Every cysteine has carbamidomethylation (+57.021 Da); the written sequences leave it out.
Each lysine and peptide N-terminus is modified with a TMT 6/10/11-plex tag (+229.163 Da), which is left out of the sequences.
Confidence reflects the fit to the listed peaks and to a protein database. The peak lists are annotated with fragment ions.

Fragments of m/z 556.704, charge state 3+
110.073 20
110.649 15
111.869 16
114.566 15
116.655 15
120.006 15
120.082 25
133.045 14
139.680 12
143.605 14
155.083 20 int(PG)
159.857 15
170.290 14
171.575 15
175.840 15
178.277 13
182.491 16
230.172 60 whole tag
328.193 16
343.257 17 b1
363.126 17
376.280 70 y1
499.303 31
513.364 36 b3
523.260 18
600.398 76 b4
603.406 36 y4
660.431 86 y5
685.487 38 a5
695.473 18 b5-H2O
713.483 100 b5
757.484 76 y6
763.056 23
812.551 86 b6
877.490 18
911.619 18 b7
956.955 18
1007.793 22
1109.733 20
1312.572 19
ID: LGLSLVVPGGGIK
Confidence: very strong, 99%
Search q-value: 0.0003 | Precursor neutral mass: 1667.090 Da | Order not fixed by the main ion series: G2-L3, G10-I12

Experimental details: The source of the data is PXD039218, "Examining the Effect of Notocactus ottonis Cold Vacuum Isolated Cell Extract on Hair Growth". The sample: organism: Mus musculus; material: skin; treatment: vehicle (propylene glycol, ethanol, water); time: 1 week; fraction: 4. Peptides were generated by digestion with trypsin. Tandem mass spectra were obtained on Q Exactive by means of HCD fragmentation.